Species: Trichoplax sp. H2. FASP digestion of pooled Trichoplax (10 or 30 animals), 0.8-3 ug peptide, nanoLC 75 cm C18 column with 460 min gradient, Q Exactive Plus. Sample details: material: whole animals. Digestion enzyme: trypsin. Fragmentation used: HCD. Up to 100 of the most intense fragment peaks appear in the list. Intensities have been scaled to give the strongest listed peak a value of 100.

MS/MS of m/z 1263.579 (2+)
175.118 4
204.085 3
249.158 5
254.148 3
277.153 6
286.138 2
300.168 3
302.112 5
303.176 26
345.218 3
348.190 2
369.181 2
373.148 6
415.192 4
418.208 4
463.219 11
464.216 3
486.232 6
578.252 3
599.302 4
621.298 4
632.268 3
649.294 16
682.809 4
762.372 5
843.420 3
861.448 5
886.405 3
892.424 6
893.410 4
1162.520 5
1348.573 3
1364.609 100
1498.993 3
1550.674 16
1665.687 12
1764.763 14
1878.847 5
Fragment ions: y1 +R 175.118, y3 +GA 303.176, y4 +D 418.208, y8 892.424, y12 1364.609, y12 2+ 682.809, y14 +GE 1550.674, y15 +D 1665.687, y16 +V 1764.763, b2 +YL 277.153, b3 +A 348.190, b4 +D 463.219, b5 +W 649.294, b6 +I 762.372, b7 +V 861.448, b10 +DGE 1162.520, b16 1878.847, b7-H2O 843.420, a2 249.158, a5 621.298, int. WI 300.168, int. DW 302.112, int. ADW 373.148, int. DWI 415.192, int. LADW 486.232
Possible sequences:
1. YLADWIVDGEPPYDLMETDGAR	firm
PTMs: none; Formula: C113H164N26O38S; Bonds covered: 13 of 21; Precursor neutral mass: 2525.143 Da; Order not fixed by the main ion series: Y1-L2, G9-E10, P11-D14, L15-M16, E17-T18, G20-A21